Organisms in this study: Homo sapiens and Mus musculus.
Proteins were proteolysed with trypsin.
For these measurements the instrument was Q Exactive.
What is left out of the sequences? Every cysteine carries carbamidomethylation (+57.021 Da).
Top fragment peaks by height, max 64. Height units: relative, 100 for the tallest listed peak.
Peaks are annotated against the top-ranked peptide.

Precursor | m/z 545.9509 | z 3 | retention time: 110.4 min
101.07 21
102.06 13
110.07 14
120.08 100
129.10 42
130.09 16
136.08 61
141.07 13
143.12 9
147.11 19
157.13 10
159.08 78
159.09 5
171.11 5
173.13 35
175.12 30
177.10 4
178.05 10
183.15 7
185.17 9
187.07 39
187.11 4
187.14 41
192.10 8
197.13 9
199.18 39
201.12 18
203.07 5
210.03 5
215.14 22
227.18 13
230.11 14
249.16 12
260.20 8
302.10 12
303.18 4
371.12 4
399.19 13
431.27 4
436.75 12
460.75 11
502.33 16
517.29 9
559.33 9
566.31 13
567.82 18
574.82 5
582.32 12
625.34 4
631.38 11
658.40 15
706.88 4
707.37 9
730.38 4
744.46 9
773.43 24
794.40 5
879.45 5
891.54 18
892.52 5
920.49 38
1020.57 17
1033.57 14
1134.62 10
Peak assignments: y1+ = 175.12 | y3+ = 431.27 | y4+ = 559.33 | y5+ = 658.40 | y6+ = 773.43 | y7+ = 920.49 | y7++ = 460.75 | y8+ = 1033.57 | y8++ = 517.29 | y9+ = 1134.62 | y9++ = 567.82 | b2+ = 187.07 | b3+ = 302.10 | b4-H2O+ = 371.12 | a2+ = 159.08 | imm. Q = 101.07 | imm. F = 120.08
ID: DADSITLFDVQQKR
Conf.: 99%
Alternative assignments: n/a
Modifications: none; Monoisotopic mass: 1634.8264 Da; Precursor error: +2.7 ppm; Intensity explained: 41%; Cleavages seen: 10 of 13; Observed mass: 1634.831 Da; Order taken from the database: D1-A2, S4-I5, Q12-K13